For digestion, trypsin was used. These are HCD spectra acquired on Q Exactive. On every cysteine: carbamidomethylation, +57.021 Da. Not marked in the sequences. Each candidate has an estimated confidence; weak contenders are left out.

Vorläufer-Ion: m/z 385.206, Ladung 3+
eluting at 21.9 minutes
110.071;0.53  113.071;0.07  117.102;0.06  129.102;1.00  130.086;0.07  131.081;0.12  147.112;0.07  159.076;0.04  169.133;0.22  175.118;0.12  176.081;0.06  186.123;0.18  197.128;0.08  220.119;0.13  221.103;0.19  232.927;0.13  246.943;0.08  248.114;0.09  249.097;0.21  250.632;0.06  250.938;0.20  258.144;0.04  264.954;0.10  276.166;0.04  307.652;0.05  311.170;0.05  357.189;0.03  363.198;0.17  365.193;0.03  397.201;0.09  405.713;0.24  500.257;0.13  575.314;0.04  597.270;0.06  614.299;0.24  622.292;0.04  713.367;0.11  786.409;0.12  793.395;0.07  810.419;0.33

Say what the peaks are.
{"110.071": "immonium H", "131.081": "a2", "159.076": "b2", "169.133": "int(PV-CO)", "175.118": "y1", "186.123": "int(GK)", "197.128": "int(PV)", "250.632": "y4(2+)", "276.166": "y2", "307.652": "y5(2+)", "311.170": "int(PVN)", "357.189": "y6(2+)", "363.198": "y3", "397.201": "y7-NH3(2+)", "405.713": "y7(2+)", "500.257": "y4", "597.270": "y5-NH3", "614.299": "y5", "713.367": "y6", "793.395": "y7-NH3", "810.419": "y7"}

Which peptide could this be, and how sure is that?
ASGKPVNHSTR - 0.99

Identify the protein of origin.
Immunoglobulin epsilon heavy chain (P0DOX4, Homo sapiens), residues 377 to 387; the same sequence is also encoded elsewhere (other genes: 1).

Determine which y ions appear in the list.
y1, y2, y3, y4, y5, y6 and y7.